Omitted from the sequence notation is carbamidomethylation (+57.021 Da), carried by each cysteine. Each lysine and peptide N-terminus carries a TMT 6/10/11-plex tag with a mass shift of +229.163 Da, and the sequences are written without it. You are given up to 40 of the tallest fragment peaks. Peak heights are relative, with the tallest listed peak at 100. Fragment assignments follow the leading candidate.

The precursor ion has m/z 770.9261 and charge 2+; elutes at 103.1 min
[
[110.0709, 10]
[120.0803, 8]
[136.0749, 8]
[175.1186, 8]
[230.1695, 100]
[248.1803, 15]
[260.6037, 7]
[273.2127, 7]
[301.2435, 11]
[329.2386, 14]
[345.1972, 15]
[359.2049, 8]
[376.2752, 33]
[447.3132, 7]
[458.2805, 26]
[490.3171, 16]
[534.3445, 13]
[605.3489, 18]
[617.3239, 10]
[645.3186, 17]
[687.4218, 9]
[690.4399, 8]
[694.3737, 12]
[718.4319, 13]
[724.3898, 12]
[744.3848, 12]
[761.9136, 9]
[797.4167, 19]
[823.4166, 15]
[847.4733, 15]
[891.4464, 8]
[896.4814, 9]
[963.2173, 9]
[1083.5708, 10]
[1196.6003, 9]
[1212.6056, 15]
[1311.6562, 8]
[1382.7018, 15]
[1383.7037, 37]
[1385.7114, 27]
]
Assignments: 376.2752 is y_1, 447.3132 is y_2, 534.3445 is y_3, 694.3737 is y_4, 823.4166 is y_5, 1083.5708 is y_7, 1212.6056 is y_8, 329.2386 is b_1, 458.2805 is b_2, 605.3489 is b_3, 718.4319 is b_4, 847.4733 is b_5, 301.2435 is a_1, 690.4399 is a_4, 761.9136 is p-H2O^2, 120.0803 is imm. F, 230.1695 is intact tag
Possible identities:
#1 VEFLECSAK (0.99)
Elemental formula: C63[13C]8H115N13[15N]2O20S | Calculated mass: 1539.8373 Da | Precursor mass error: +0.3 ppm | Bond coverage: 8 of 8 | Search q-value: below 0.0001 | Protein: Signal recognition particle receptor subunit beta (SRPRB, A0ABI7XYM7) | Observed mass: 1539.838 Da

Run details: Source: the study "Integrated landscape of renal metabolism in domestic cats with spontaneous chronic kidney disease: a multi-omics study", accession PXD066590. The material is from Felis catus. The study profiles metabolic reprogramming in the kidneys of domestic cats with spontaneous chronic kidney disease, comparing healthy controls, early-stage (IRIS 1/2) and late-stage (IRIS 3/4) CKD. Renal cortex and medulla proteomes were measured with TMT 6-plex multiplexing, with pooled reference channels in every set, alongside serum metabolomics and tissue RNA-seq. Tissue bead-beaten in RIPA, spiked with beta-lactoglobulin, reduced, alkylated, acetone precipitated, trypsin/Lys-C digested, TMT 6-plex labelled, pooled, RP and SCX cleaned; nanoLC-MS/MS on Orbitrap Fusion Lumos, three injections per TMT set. Recorded for this sample: material: kidney cortex. Protein digestion was performed with trypsin. The measurements were made on Orbitrap Fusion Lumos.